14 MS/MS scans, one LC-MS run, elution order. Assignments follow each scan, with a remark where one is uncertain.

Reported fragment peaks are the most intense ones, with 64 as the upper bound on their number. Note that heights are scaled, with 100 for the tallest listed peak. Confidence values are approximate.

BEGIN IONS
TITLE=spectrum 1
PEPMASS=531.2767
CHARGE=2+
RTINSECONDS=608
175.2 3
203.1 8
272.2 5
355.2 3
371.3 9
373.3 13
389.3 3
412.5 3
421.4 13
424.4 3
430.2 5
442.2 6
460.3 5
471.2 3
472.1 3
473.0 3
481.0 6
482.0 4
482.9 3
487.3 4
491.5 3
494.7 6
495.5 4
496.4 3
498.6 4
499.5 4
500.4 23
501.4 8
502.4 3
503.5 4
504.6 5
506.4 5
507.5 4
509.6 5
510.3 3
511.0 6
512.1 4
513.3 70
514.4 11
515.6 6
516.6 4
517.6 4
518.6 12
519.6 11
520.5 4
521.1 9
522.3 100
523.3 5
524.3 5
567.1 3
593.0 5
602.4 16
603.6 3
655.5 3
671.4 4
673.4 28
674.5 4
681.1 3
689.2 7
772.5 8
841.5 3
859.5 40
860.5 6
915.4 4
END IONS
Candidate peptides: no reliable match
Measured neutral mass: 1060.539 Da

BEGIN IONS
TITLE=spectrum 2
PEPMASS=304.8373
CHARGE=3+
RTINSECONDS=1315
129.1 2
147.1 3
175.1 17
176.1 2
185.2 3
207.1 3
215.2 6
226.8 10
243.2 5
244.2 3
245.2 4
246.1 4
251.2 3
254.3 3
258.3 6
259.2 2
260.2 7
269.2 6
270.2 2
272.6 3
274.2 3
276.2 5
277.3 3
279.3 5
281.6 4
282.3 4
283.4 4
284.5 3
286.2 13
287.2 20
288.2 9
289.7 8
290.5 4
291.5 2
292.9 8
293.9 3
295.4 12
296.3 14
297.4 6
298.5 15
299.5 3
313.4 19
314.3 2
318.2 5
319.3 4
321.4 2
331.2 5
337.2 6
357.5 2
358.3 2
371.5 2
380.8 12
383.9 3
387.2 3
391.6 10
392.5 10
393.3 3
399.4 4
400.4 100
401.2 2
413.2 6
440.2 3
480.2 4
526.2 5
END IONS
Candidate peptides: no confident match
Measured neutral mass: 911.490 Da

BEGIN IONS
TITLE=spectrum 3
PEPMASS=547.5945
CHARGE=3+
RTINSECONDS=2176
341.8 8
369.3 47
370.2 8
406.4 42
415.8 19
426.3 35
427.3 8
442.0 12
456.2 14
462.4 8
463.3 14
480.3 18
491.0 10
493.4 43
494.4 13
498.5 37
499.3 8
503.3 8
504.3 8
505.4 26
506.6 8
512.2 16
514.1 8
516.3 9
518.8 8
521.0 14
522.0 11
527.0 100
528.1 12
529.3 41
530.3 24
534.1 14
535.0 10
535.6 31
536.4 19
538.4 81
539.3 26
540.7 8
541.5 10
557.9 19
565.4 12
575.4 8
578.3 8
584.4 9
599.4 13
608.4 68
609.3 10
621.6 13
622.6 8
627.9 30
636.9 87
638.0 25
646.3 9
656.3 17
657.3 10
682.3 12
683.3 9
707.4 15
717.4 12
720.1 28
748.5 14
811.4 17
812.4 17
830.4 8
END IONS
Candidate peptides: no peptide assigned
Measured neutral mass: 1639.762 Da

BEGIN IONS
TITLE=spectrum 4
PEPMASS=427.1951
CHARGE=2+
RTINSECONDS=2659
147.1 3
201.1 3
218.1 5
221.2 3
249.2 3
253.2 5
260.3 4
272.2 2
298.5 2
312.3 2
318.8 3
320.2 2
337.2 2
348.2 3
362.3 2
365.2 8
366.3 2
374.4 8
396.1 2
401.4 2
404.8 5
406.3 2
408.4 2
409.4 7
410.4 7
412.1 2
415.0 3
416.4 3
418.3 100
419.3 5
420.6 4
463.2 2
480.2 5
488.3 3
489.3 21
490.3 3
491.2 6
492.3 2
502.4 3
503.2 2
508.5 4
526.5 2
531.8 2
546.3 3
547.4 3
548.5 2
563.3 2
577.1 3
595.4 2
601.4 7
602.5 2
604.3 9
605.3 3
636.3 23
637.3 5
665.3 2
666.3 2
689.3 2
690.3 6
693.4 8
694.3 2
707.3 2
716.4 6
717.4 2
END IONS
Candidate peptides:
  C(cam)GFDNLK (prob. 95%)
Modified residues: carbamidomethylation on C1
Formula: C36H56N10O12S
Calculated monoisotopic mass: 852.3800 Da
Bonds covered: 6 of 6
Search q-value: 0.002
Measured neutral mass: 852.376 Da
Order not shown by the fragments: none
Explained peaks: 147.1 [y1], 218.1 [b2], 260.3 [y2], 365.2 [b3], 366.3 [b3 13C], 374.4 [y3], 418.3 [p-H2O 2+], 480.2 [b4], 489.3 [y4], 490.3 [y4 13C], 577.1 [b5-NH3], 636.3 [y5], 637.3 [y5 13C], 689.3 [b6-H2O], 690.3 [b6-NH3], 693.4 [y6], 694.3 [y6 13C], 707.3 [b6]

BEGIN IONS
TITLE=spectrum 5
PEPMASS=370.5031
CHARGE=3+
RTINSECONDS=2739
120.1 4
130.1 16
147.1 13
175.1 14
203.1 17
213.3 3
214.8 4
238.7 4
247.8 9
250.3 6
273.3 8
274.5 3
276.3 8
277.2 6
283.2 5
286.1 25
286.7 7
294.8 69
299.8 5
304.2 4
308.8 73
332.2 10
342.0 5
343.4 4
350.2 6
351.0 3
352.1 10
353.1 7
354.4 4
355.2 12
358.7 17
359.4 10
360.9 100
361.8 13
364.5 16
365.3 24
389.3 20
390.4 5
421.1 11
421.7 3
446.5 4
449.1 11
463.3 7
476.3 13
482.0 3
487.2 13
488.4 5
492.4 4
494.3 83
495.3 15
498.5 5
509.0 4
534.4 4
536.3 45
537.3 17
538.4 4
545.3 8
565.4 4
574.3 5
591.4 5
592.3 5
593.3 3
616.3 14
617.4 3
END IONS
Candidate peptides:
  DKDWAESMK (prob. 55%)
Measured neutral mass: 1108.487 Da
Explained peaks: 130.1 [y1-NH3], 147.1 [y1], 247.8 [y4 2+], 308.8 [b5 2+], 359.4 [b3], 365.3 [y3], 494.3 [y4], 495.3 [y4 13C], 545.3 [b4], 565.4 [y5], 616.3 [b5], 617.4 [b5 13C]

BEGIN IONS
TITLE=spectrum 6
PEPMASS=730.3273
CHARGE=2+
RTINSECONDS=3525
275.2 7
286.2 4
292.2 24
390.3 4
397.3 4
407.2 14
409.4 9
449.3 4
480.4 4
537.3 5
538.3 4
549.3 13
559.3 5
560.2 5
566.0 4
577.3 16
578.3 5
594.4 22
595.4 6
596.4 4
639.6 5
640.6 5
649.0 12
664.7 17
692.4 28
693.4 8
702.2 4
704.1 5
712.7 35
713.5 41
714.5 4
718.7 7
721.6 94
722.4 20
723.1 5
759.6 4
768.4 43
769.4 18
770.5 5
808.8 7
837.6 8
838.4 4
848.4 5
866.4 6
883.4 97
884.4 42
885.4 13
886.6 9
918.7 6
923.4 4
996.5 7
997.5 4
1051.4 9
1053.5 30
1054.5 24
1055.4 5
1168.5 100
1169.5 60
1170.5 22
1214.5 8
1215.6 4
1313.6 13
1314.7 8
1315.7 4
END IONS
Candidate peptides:
  M(ox)VC(cam)NQGC(cam)GKYVK (prob. 85%)
Modified residues: oxidation on M1, carbamidomethylation on C3 and carbamidomethylation on C7
Formula: C59H98N18O19S3
Calculated monoisotopic mass: 1458.6418 Da
Bonds covered: 6 of 11
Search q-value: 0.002
Measured neutral mass: 1458.640 Da
Order not shown by the fragments: M1-C3, N4-C7
Explained peaks: 407.2 [b3], 409.4 [y3], 537.3 [y4], 577.3 [y5-NH3], 578.3 [y5-NH3 13C], 594.4 [y5], 595.4 [y5 13C], 721.6 [p-H2O 2+], 848.4 [b7-H2O], 866.4 [b7], 923.4 [b8], 1051.4 [b9], 1053.5 [y9], 1054.5 [y9 13C], 1214.5 [b10], 1215.6 [b10 13C], 1313.6 [b11], 1314.7 [b11 13C]

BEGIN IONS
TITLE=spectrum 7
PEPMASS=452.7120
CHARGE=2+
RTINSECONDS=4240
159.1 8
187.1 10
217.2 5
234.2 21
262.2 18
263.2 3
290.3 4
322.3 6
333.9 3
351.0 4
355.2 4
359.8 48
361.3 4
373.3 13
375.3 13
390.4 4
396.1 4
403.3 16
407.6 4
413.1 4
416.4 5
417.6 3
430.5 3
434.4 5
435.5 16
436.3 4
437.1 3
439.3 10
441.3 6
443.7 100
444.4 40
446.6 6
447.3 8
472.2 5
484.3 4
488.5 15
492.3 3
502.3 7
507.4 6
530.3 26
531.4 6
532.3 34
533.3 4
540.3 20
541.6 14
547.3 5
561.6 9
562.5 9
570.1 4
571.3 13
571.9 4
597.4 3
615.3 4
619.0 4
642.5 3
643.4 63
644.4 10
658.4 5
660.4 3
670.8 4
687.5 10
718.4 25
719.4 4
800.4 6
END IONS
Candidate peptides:
  DAWEIDR (prob. 50%)
Measured neutral mass: 903.409 Da
Explained peaks: 187.1 [b2], 290.3 [y2], 355.2 [b3-H2O], 359.8 [y5 2+], 373.3 [b3], 403.3 [y3], 443.7 [p-H2O 2+], 484.3 [b4-H2O], 502.3 [b4], 532.3 [y4], 533.3 [y4 13C], 597.4 [b5-H2O], 615.3 [b5], 718.4 [y5], 719.4 [y5 13C]

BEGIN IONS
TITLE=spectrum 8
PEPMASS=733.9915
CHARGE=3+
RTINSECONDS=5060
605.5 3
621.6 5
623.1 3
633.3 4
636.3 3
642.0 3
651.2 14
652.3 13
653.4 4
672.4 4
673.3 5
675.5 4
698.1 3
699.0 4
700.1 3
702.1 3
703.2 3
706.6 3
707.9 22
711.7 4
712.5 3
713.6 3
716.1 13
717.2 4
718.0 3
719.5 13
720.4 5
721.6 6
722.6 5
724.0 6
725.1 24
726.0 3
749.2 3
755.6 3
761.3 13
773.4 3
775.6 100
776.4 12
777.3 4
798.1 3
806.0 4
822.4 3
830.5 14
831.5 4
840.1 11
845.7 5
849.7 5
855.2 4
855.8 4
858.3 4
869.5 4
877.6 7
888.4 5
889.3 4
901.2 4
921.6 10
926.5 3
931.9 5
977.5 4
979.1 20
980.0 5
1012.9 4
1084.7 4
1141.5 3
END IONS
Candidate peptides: unidentified
Measured neutral mass: 2198.953 Da

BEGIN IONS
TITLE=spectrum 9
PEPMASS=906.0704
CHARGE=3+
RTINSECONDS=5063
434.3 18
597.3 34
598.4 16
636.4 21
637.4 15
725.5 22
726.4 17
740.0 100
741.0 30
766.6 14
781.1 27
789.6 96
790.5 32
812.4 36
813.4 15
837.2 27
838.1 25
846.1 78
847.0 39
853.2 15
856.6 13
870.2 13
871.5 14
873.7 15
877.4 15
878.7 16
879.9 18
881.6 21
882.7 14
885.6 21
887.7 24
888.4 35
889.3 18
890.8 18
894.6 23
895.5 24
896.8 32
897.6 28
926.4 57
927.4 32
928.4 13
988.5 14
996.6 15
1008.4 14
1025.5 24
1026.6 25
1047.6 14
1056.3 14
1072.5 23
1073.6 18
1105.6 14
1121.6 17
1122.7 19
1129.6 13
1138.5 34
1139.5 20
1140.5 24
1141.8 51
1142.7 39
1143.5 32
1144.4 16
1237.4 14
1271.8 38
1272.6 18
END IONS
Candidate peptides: none found
Measured neutral mass: 2715.189 Da

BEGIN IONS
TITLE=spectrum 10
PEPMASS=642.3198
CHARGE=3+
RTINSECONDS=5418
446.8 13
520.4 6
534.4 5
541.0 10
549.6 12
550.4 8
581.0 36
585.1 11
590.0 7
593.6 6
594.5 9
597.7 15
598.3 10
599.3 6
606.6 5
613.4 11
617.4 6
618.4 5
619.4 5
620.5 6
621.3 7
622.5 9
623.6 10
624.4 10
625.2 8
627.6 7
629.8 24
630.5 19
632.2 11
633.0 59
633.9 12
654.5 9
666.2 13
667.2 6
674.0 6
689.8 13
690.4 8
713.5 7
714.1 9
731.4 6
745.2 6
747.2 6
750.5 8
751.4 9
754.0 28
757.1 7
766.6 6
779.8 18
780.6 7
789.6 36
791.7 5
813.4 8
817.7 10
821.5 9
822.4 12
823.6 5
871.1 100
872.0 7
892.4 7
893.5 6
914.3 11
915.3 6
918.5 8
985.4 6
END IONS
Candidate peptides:
  ALYAQALGDAGKFEEADR (prob. 90%)
Modified residues: none
Formula: C84H129N23O29
Calculated monoisotopic mass: 1923.9327 Da
Bonds covered: 7 of 17
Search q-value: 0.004
Measured neutral mass: 1923.938 Da
Order not shown by the fragments: A1-L2, G8-F13, E14-R18
Explained peaks: 597.7 [y11 2+], 619.4 [y5], 654.5 [y12 2+], 689.8 [y13 2+], 731.4 [b7], 754.0 [y14 2+], 789.6 [y15 2+], 871.1 [y16 2+]

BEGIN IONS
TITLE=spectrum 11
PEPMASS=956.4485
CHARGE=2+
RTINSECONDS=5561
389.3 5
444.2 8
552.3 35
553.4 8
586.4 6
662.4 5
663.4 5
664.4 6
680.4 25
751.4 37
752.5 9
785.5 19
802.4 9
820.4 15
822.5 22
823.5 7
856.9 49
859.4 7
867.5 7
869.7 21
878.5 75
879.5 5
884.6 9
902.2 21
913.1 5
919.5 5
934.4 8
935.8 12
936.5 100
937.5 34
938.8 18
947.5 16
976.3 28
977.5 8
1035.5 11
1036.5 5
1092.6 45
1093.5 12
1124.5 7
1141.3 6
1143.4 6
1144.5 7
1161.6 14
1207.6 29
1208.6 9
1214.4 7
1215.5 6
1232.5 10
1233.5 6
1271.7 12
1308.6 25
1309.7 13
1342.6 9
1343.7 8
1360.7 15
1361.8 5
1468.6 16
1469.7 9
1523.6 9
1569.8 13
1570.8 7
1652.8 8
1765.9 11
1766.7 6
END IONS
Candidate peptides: no reliable match
Measured neutral mass: 1910.882 Da

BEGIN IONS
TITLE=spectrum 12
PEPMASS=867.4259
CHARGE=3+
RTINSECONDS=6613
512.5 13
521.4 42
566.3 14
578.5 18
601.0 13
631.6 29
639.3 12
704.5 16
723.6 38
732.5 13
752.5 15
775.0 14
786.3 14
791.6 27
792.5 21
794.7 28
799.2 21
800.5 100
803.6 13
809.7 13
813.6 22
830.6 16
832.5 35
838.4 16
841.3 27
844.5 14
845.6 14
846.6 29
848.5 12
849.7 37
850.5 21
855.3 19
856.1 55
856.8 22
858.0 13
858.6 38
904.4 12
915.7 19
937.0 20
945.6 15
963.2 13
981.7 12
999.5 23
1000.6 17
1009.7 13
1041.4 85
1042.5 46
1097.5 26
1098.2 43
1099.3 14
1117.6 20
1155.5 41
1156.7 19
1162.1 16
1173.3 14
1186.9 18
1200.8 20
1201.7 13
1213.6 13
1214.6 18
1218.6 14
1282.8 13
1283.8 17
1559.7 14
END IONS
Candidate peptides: unknown
Measured neutral mass: 2599.256 Da

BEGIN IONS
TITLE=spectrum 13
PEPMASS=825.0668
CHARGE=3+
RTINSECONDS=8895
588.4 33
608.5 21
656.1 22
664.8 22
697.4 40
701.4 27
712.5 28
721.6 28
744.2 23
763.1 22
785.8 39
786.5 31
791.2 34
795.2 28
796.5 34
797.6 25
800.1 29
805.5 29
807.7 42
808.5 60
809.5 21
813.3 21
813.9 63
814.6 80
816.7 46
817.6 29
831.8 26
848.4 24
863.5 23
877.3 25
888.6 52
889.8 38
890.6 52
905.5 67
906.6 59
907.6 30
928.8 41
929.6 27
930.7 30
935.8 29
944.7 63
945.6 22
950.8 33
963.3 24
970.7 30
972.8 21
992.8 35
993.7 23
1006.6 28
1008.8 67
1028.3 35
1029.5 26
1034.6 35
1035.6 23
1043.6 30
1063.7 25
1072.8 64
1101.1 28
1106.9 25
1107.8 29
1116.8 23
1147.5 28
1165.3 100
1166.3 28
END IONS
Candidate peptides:
  GKSEEGDPQESLHASFISEGQIK (prob. 25%)
Measured neutral mass: 2472.179 Da
Explained peaks: 588.4 [b6], 928.8 [b9], 929.6 [b9 13C], 950.8 [b18 2+], 1008.8 [y9], 1043.6 [b20 2+], 1101.1 [y20 2+], 1107.8 [b21 2+]

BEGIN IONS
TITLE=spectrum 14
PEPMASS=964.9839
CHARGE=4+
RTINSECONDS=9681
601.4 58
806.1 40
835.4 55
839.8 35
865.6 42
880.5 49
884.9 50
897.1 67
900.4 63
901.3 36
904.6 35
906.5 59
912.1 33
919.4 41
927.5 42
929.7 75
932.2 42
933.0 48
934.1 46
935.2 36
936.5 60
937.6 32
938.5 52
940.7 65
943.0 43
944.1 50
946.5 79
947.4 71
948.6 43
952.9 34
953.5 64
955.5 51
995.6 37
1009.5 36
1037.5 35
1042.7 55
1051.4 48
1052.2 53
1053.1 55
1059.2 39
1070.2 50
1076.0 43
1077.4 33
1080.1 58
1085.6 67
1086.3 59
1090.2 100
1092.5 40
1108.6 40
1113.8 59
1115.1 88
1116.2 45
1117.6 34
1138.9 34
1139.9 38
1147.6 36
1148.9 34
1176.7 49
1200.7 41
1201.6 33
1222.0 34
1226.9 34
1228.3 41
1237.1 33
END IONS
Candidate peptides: no peptide assigned
Measured neutral mass: 3855.906 Da

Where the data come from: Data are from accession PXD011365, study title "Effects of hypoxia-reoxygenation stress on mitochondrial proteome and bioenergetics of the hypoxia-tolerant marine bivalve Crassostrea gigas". Sample source (organism): Magallana gigas. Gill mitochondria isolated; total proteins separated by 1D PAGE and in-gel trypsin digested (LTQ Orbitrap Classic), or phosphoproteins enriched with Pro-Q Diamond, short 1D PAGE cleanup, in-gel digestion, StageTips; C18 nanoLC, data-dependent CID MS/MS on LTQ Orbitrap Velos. The digesting enzyme was trypsin. The technique used to fragment the peptides was CID. The fragment scans are low resolution (about ±0.5 m/z).